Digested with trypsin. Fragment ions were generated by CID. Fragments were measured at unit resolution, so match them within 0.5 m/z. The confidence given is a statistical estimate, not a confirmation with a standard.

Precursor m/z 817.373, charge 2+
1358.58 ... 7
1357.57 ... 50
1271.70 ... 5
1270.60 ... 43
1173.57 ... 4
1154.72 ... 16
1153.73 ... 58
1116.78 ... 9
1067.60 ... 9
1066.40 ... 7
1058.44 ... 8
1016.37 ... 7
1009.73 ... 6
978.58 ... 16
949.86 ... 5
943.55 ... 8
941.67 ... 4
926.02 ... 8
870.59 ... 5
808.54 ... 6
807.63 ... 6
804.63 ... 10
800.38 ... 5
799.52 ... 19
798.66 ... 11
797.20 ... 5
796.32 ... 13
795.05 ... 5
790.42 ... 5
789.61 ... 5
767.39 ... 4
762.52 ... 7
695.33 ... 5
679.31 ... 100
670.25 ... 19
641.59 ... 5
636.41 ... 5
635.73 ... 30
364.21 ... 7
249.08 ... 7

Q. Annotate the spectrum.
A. y5 = 695.33; y6 = 796.32; y7 = 943.55; y8 = 1058.44; y9 = 1173.57; y10 = 1270.60; y10++ = 635.73; y11 = 1357.57; y11++ = 679.31; b3 = 364.21; y11-H2O++ = 670.25; a2 = 249.08; y6 iso1 = 797.20; y10 iso1 = 1271.70; y11 iso1 = 1358.58

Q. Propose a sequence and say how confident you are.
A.
* YISPDDFTDELYR, 0.99

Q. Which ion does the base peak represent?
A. The peak at m/z 679.31 comes from y11++, that is, the last 11 residues (SPDDFTDELYR), charge 2+.